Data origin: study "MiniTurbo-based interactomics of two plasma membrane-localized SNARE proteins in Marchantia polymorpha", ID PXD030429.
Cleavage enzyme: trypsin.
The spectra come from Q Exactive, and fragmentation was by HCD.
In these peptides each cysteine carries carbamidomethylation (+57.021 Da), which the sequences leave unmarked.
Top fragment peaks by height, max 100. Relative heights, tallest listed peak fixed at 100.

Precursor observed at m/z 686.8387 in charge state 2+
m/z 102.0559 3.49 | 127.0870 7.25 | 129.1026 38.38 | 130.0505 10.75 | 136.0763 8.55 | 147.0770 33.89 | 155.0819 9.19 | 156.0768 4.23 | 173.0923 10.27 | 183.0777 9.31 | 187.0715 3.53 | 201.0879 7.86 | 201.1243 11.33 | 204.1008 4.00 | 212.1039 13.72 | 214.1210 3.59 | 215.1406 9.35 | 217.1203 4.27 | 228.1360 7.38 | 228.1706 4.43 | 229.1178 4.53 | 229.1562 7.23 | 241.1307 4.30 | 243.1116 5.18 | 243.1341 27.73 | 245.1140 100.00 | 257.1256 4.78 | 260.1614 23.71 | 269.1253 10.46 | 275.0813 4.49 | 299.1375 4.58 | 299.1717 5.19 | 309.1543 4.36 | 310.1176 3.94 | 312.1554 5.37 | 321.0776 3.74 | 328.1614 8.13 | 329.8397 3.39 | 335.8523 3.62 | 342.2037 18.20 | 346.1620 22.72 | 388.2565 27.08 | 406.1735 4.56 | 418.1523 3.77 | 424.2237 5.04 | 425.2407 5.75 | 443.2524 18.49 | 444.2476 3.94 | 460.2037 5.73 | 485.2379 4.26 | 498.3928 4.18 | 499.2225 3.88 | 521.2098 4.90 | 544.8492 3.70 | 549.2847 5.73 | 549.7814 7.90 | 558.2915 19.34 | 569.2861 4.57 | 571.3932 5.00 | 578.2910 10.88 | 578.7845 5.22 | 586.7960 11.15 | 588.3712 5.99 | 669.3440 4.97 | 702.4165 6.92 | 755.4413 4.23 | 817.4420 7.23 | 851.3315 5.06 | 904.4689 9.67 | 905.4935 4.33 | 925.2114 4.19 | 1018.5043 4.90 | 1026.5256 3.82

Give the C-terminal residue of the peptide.
Glutamine, Q.

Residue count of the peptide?
Its length is 13 residues.

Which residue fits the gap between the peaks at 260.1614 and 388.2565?
Gap: 128.0951 | Match: lysine (K) | Residue mass: 128.0950

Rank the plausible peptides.
EAGPNSDNTVKLQ
Confidence: very high, 99%
Next best: none

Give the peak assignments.
102.0559 a1 | 130.0505 y1-NH3 | 147.0770 y1 | 173.0923 a2 | 183.0777 b2-H2O | 201.0879 b2 | 243.1341 y2-NH3 | 260.1614 y2 | 269.1253 internal-GPN | 299.1375 internal-PNS | 388.2565 y3 | 549.2847 y10-H2O++ | 549.7814 y10-NH3++ | 558.2915 y10++ | 578.2910 y11-NH3++ | 586.7960 y11++ | 588.3712 y5 | 702.4165 y6 | 817.4420 y7 | 904.4689 y8

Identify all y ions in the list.
y1, y2, y3, y5, y6, y7, y8, y10 and y11.